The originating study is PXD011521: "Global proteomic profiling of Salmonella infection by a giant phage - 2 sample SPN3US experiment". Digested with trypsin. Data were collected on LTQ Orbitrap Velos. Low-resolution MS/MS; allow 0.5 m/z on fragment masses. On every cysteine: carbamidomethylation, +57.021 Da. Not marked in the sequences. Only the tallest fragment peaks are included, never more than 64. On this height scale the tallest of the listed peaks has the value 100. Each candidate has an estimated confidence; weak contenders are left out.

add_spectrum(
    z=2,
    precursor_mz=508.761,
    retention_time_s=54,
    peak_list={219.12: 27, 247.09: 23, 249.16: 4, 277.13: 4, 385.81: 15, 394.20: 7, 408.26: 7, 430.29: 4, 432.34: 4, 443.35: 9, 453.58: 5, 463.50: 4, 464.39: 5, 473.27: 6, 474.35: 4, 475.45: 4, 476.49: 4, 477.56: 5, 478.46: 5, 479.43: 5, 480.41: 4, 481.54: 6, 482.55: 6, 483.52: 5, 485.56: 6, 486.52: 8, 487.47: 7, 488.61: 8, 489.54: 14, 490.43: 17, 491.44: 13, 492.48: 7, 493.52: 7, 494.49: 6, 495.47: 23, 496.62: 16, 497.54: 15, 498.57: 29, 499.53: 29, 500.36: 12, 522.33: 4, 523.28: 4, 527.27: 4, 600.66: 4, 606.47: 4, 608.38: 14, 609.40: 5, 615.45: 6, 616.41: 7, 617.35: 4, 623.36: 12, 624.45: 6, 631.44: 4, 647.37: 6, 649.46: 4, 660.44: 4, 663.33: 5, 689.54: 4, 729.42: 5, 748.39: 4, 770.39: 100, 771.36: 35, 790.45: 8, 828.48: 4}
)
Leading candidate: FVFQSGFGK
Assignment confidence: 0.95
Also possible: n/a
Mods: none | Formula: C50H69N11O12 | Calculated monoisotopic mass: 1015.5127 Da | Share of listed intensity explained: 40% | Cleavages seen: 4 of 8 | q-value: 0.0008 | Measured neutral mass: 1015.507 Da | Stretches of unproven order: F1-V2, G6-K9
What each peak is:
ion	m/z
y7	770.39
y7 M+1	771.36
a2	219.12
y5	495.47
b2	247.09
y7++	385.81
y6	623.36
y4	408.26
b3	394.20
y6 M+1	624.45
b4	522.33